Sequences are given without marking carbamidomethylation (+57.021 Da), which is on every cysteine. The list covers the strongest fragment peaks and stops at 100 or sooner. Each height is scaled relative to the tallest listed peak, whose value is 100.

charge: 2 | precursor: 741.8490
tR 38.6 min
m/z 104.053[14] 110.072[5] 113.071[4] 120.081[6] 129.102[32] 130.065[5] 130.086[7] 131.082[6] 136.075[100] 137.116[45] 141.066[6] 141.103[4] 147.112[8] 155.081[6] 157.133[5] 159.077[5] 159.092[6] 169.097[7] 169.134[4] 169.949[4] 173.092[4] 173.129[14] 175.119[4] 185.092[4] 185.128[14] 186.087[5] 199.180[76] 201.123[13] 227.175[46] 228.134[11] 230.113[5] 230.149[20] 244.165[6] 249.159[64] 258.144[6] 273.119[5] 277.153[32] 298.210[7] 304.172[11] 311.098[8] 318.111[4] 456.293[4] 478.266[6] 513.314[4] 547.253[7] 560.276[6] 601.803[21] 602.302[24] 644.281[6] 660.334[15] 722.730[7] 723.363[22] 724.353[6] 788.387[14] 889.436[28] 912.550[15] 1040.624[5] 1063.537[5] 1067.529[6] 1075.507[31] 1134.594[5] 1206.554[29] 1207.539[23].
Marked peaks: {"imm. M": 104.053, "imm. Y": 136.075, "y1": 185.128, "a2": 249.159, "b2": 277.153, "internal MGE": 318.111, "y4": 547.253, "y5": 660.334, "y6": 788.387, "y7": 889.436, "y9": 1075.507, "y10": 1206.554}
Peptide: YLMGETQLCTTR(+10)
Confidence in the match: 0.99
Lower-ranked matches: n/a
Monoisotopic mass: 1481.6882 Da
Precursor error: -3.2 ppm
Share of listed intensity explained: 38%
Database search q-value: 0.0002
Organism: Homo sapiens
Observed mass: 1481.683 Da

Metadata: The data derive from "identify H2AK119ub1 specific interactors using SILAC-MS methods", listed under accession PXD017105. The sample under study is from Homo sapiens. Sample details: strain: HEK293T; material: nuclear extract pull-down; extract: mononucleosome pull-down, in-gel digest; bait: H2AK119ub1 mononucleosome and unmodified H2A mononucleosome mixed. The peptides result from digestion with trypsin. Setup: Q Exactive, HCD.